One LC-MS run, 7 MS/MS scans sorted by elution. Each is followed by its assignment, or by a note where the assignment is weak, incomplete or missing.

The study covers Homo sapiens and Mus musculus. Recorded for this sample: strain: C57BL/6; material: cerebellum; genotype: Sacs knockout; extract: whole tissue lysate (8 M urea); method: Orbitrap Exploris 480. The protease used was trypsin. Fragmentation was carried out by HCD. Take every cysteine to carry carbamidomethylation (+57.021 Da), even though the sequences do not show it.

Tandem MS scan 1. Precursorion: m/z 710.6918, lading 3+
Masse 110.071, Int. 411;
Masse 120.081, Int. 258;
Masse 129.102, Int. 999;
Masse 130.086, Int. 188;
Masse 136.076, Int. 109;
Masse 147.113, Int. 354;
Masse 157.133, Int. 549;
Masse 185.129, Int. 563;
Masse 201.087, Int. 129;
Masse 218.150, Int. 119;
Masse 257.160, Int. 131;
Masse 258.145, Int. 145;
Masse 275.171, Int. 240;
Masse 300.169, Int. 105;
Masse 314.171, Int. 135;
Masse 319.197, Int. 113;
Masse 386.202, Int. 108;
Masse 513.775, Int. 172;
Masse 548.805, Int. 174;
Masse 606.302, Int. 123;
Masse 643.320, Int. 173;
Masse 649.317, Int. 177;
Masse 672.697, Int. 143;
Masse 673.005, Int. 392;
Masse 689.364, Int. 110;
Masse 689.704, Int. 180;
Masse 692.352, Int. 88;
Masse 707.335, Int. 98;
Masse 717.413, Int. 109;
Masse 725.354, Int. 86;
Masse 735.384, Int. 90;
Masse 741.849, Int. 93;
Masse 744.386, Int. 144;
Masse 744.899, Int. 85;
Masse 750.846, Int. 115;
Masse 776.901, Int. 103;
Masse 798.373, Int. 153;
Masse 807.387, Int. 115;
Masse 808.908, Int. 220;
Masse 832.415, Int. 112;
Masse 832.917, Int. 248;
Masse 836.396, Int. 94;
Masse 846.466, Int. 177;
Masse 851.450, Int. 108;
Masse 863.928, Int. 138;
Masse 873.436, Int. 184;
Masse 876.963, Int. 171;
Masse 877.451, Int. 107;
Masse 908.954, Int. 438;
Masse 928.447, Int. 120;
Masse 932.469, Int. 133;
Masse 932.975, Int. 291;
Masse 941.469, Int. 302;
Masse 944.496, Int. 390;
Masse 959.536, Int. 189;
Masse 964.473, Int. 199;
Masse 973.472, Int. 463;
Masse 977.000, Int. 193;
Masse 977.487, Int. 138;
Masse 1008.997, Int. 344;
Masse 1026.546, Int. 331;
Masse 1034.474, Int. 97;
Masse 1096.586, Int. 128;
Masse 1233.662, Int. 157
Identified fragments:
147.113  y1 +K
275.171  y2 +Q
717.413  y6
846.466  y7 +E
959.536  y8 +L
1096.586  y9 +H
548.805  y9 2+
1233.662  y10 +H
735.384  y12 2+ +HV
808.908  y13 2+ +M(+15.99)
873.436  y14 2+ +E
908.954  y15 2+ +A
606.302  y15 3+
973.472  y16 2+ +E
649.317  y16 3+
1008.997  y17 2+ +A
185.129  b2 +LA
314.171  b3 +E
1034.474  b9
707.335  b12 2+ +HLE
750.846  b13 2+ +S
807.387  b14 2+ +L
863.928  b15 2+ +L
928.447  b16 2+ +E
129.102  y1-H2O
130.086  y1-NH3
257.160  y2-H2O
258.145  y2-NH3
386.202  y3-H2O
941.469  y16-CH4SO 2+
964.473  y16-H2O 2+
977.000  y17-CH4SO 2+
741.849  b13-H2O 2+
798.373  b14-H2O 2+
157.133  a2
689.364  prec-CH4SO 3+
201.087  internal-AE
110.071  H immonium
689.704  prec-CH4SO 3+ 13C
Leading candidate: LAEAEM(+15.99)HVHHLESLLEQK
Confidence: confident, 99%
Alternatives: n/a
Chemical formula: C92H148N26O30S | Precursor error: -1.9 ppm

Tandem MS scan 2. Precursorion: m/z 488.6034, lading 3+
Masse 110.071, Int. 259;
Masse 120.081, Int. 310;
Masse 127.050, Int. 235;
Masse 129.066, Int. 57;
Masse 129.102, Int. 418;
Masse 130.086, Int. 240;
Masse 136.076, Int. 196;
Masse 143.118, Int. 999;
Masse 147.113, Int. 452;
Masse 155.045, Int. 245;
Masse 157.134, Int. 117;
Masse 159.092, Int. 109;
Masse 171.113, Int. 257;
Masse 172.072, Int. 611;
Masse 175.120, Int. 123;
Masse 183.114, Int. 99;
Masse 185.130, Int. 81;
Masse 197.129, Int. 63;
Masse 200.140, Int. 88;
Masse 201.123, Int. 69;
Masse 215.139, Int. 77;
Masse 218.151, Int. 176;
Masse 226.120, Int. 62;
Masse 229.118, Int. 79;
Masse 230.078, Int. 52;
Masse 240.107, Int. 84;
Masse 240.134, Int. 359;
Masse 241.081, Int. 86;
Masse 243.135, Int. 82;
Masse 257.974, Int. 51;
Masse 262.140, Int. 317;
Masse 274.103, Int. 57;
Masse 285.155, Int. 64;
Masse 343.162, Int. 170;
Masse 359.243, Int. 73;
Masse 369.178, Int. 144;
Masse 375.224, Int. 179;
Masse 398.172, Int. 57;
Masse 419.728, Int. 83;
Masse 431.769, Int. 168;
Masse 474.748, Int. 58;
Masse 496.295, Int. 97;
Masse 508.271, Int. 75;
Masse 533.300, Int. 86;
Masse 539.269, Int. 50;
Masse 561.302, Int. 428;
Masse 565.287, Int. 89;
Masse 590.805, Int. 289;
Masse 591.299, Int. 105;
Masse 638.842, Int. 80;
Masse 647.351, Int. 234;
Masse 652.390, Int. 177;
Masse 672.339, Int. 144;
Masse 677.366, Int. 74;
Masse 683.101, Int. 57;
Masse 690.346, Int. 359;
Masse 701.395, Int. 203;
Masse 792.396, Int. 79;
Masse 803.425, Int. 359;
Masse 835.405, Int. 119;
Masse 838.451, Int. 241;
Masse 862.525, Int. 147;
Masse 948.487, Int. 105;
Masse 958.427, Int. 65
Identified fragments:
147.113  y1 +K
218.151  y2 +A
701.395  y6
838.451  y7 +H
419.728  y7 2+
533.300  y9 2+ +NL
590.805  y10 2+ +D
647.351  y11 2+ +L
171.113  b2 +GL
129.102  y1-H2O
130.086  y1-NH3
200.140  y2-H2O
201.123  y2-NH3
638.842  y11-NH3 2+
143.118  a2
343.162  internal-LDN
110.071  H immonium
Leading candidate: GLLDNLHQNIQAK
Confidence: confident, 99%
Alternatives: n/a
Chemical formula: C63H106N20O20 | Precursor error: -0.6 ppm

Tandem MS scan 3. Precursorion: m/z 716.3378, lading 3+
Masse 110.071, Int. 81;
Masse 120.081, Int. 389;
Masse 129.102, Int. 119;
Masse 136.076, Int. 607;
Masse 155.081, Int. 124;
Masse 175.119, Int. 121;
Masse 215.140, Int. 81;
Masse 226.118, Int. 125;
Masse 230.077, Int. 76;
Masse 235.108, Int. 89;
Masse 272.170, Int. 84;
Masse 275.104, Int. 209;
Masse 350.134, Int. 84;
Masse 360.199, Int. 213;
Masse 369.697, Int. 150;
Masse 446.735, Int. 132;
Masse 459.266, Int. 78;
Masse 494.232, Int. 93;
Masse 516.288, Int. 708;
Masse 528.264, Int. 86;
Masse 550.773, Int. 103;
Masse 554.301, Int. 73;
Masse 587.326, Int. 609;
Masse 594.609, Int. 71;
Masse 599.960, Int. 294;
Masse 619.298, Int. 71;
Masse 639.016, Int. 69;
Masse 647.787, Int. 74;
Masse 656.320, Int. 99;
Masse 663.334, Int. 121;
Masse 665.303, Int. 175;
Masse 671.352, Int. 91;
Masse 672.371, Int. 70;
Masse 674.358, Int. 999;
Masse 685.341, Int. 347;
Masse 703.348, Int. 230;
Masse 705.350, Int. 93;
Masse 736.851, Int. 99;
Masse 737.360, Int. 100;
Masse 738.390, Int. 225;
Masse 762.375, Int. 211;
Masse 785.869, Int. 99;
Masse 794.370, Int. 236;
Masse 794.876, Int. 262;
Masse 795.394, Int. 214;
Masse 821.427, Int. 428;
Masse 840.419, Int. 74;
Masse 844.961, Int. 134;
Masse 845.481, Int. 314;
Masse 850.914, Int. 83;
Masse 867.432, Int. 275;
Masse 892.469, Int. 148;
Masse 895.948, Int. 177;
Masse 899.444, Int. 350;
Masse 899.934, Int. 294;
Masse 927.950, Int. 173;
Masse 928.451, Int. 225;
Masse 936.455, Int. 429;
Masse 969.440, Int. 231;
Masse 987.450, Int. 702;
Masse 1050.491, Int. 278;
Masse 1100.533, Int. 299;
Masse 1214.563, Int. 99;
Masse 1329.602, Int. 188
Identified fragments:
175.119  y1 +R
272.170  y2 +P
554.301  y5 +GPQ
738.390  y7 +PS
369.697  y7 2+
892.469  y9 +PG
446.735  y9 2+
663.334  y12 2+ +YRN
736.851  y13 2+ +M(+15.99)
794.370  y14 2+ +D
850.914  y15 2+ +L
899.444  y16 2+ +P
599.960  y16 3+
927.950  y17 2+ +G
350.134  b3 +(+42.01)-SYG
762.375  y14-CH4SO 2+
785.869  y14-NH3 2+
895.948  y17-CH4SO 2+
275.104  b2-H2O
136.076  Y immonium
794.876  y14 2+ 13C
928.451  y17 2+ 13C
Leading candidate: (+42.01)-SYGPLDM(+15.99)YRNPGPSGPQPR
Confidence: confident, 99%
Alternatives: n/a
Chemical formula: C93H139N27O30S | Precursor error: +0.6 ppm

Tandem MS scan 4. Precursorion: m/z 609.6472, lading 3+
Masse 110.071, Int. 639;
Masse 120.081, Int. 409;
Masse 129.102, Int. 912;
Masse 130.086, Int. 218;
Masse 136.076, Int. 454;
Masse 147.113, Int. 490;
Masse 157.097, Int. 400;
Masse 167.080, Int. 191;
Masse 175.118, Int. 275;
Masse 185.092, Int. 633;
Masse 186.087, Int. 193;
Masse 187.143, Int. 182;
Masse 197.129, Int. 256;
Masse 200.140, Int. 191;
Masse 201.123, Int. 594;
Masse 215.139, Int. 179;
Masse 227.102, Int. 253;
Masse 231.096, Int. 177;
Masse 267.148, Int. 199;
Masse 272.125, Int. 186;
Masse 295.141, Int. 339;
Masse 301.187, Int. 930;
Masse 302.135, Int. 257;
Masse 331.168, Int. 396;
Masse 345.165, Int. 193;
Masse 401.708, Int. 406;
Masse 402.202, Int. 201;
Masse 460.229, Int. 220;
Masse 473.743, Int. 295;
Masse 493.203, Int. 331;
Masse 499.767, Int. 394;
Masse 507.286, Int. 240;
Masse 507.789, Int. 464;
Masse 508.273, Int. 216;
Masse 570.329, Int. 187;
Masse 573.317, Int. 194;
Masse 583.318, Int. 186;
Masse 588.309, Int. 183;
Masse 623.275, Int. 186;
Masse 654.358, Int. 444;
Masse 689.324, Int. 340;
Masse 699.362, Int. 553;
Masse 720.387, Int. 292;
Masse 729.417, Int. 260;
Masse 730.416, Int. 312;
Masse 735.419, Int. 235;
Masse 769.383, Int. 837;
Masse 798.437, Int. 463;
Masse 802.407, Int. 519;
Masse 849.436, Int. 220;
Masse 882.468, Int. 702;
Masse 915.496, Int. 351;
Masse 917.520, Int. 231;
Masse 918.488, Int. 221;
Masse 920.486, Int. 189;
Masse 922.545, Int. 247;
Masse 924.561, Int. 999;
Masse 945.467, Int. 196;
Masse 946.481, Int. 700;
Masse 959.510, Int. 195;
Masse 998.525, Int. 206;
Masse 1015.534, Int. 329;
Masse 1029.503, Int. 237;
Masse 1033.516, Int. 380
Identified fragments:
147.113  y1 +K
583.318  y5
654.358  y6 +A
769.383  y7 +D
882.468  y8 +L
1029.503  y9 +M(+15.99)
699.362  b6
798.437  b7 +V
945.467  b8 +M(+15.99)
129.102  y1-H2O
130.086  y1-NH3
201.123  a2
110.071  H immonium
Leading candidate: DLKLDNVM(+15.99)LDAEGHIK
Confidence: fairly confident, 90%
Alternatives: n/a
Chemical formula: C78H131N21O27S | Precursor error: -2.5 ppm

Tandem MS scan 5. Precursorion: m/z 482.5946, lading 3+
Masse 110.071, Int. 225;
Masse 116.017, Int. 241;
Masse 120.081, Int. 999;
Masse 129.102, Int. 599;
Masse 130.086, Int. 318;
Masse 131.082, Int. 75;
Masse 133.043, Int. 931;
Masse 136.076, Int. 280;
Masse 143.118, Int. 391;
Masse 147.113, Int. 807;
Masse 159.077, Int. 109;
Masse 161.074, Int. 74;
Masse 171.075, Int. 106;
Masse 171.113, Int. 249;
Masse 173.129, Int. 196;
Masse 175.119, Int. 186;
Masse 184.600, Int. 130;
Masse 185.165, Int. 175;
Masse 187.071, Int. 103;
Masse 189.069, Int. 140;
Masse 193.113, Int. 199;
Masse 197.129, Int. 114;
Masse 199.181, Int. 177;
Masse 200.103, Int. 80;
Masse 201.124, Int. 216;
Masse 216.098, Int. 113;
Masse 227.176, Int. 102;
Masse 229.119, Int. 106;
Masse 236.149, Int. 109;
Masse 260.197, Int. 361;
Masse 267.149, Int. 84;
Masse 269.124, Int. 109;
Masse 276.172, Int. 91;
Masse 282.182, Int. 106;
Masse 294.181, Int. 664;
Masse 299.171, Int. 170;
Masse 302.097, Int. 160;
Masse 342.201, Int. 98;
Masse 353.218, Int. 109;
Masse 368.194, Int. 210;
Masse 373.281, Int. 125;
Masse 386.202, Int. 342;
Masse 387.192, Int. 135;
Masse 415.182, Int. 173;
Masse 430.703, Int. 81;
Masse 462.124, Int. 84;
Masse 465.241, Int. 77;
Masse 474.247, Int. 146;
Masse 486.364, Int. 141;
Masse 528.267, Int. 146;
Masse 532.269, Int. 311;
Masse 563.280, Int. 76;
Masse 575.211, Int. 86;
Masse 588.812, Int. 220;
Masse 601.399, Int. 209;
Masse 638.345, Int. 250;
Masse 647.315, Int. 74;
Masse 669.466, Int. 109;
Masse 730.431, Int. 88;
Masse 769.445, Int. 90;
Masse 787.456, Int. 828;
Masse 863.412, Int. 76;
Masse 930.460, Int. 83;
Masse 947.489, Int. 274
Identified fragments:
147.113  y1 +K
260.197  y2 +I
373.281  y3 +I
486.364  y4 +L
601.399  y5 +D
730.431  y6 +E
787.456  y7 +G
947.489  y8 +C
474.247  y8 2+
171.113  b2 +VA
299.171  b3 +Q
386.202  b4 +S
129.102  y1-H2O
130.086  y1-NH3
769.445  y7-H2O
930.460  y8-NH3
465.241  y8-H2O 2+
368.194  b4-H2O
143.118  a2
302.097  internal-GED
342.201  internal-DLI
415.182  internal-GEDL
133.043  C(cam) immonium
Leading candidate: VAQSLCGEDLIIK
Confidence: confident, 99%
Alternatives: n/a
Chemical formula: C62H108N16O21S | Precursor error: +1.7 ppm

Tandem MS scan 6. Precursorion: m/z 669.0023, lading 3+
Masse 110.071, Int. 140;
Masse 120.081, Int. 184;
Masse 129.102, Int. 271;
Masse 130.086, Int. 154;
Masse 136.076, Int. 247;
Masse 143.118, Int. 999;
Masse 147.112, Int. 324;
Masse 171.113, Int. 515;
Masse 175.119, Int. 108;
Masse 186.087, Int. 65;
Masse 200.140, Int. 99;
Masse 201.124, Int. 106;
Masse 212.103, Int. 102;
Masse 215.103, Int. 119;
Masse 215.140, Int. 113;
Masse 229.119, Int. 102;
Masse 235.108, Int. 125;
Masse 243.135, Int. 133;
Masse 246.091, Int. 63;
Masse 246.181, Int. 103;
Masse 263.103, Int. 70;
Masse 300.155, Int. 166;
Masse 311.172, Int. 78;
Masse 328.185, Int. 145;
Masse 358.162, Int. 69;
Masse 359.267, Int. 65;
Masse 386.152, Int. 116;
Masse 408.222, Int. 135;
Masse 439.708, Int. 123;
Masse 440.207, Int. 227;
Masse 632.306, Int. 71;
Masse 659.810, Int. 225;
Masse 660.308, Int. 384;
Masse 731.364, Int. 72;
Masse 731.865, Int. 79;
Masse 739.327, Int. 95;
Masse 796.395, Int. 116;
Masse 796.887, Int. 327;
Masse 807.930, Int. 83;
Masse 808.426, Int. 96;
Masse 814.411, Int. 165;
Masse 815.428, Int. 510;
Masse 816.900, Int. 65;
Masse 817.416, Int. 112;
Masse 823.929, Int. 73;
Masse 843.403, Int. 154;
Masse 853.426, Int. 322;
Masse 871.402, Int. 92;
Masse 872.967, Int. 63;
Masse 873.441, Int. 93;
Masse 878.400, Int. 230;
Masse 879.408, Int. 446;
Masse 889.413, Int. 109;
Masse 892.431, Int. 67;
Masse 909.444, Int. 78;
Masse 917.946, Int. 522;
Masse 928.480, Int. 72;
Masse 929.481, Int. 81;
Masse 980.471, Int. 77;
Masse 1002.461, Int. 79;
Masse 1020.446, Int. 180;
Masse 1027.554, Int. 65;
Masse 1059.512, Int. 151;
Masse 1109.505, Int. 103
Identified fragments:
147.112  y1 +K
246.181  y2 +V
359.267  y3 +L
408.222  y7 2+
731.364  y12 2+
796.887  y13 2+ +M
853.426  y14 2+ +L
917.946  y15 2+ +E
171.113  b2 +AV
300.155  b3 +E
1059.512  b9
129.102  y1-H2O
130.086  y1-NH3
871.402  b15-H2O 2+
143.118  a2
386.152  internal-PCQ
731.865  y12 2+ 13C
Leading candidate: AVELMERTEMPCQALVK
Confidence: confident, 99%
Alternatives: n/a
Chemical formula: C84H145N23O27S3 | Precursor error: +0.4 ppm

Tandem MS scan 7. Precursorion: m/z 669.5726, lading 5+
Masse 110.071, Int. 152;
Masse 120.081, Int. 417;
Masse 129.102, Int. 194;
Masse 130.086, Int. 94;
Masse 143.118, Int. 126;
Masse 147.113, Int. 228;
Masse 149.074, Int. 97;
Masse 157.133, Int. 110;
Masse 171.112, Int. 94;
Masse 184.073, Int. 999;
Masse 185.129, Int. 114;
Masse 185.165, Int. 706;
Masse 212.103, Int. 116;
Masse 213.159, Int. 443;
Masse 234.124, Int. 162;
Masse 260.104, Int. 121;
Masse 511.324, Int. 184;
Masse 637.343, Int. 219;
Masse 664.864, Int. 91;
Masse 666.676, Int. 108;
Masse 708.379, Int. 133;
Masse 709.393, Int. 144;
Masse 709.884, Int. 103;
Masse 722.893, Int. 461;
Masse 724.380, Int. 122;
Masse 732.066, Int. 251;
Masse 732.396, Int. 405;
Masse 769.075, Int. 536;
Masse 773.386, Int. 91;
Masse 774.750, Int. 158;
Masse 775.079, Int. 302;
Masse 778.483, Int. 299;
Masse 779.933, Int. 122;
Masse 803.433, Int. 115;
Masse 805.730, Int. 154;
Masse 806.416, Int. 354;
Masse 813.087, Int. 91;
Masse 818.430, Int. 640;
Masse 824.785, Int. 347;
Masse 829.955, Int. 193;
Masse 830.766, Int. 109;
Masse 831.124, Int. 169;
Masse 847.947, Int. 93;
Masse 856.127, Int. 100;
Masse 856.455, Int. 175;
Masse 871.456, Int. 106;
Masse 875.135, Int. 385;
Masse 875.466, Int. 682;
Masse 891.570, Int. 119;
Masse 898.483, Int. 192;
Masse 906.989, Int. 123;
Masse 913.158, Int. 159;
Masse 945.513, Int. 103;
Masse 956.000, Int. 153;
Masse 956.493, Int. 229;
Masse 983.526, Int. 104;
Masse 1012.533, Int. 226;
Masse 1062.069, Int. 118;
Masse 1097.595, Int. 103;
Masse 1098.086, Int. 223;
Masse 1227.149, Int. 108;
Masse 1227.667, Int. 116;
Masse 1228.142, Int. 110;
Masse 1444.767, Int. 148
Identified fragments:
147.113  y1 +K
1444.767  y12
722.893  y12 2+
829.955  y14 2+ +TI
898.483  y15 2+ +H
956.000  y16 2+ +D
1012.533  y17 2+ +L
1062.069  y18 2+ +V
708.379  y18 3+
1097.595  y19 2+ +A
732.066  y19 3+
774.750  y20 3+ +Q
1227.149  y21 2+ +M
818.430  y21 3+
856.127  y22 3+ +I
875.135  y23 3+ +G
213.159  b2 +LV
511.324  b6
778.483  b9 +PLG
891.570  b10 +I
129.102  y1-H2O
130.086  y1-NH3
185.165  a2
143.118  internal-LG-CO
157.133  internal-LA-CO
171.112  internal-LG
185.129  internal-LA
212.103  internal-GGP
260.104  internal-MQ
110.071  H immonium
120.081  F immonium
732.396  y19 3+ 13C
775.079  y20 3+ 13C
856.455  y22 3+ 13C
875.466  y23 3+ 13C
Leading candidate: LVLAGGPLGIMQAVLDHTIPYLHVREAFGQK
Confidence: leaning, 75%
Alternatives: LVLAGGPLGLMQAVLDHTIPYLHVREAFGQK - doubtful, 15%
Leucine and isoleucine cannot be told apart here.